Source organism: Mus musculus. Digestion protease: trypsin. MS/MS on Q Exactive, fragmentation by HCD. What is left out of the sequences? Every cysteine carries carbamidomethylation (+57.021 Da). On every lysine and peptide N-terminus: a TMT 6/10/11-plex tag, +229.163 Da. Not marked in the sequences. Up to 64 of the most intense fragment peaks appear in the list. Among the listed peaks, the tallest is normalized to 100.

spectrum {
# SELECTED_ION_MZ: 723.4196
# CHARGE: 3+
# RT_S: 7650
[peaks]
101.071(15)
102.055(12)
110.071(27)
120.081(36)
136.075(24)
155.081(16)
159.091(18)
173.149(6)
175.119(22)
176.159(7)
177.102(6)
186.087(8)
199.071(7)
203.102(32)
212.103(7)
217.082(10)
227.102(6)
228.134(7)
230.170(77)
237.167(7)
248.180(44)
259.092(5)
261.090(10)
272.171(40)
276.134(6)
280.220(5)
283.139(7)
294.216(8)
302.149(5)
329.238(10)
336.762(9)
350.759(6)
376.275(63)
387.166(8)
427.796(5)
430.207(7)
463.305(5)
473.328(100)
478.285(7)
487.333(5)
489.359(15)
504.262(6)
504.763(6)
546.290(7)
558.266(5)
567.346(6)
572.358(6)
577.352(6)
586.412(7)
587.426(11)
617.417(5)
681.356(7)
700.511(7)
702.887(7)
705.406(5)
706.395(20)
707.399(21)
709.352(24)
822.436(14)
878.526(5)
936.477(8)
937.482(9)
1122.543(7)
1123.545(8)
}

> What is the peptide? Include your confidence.
KIPGFCEGGFQIK (99%)

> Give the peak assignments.
imm Q (101.071), imm E (102.055), imm F (120.081), tag ion (230.170), b1++ (294.216), b2++ (350.759), y1 (376.275), b4++ (427.796), y2 (489.359), b1 (587.426), y3 (617.417), b2 (700.511), b9++ (702.887), y6 (878.526)

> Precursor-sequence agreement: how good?
From the calculated m/z, 723.4217, an error of -2.9 ppm follows.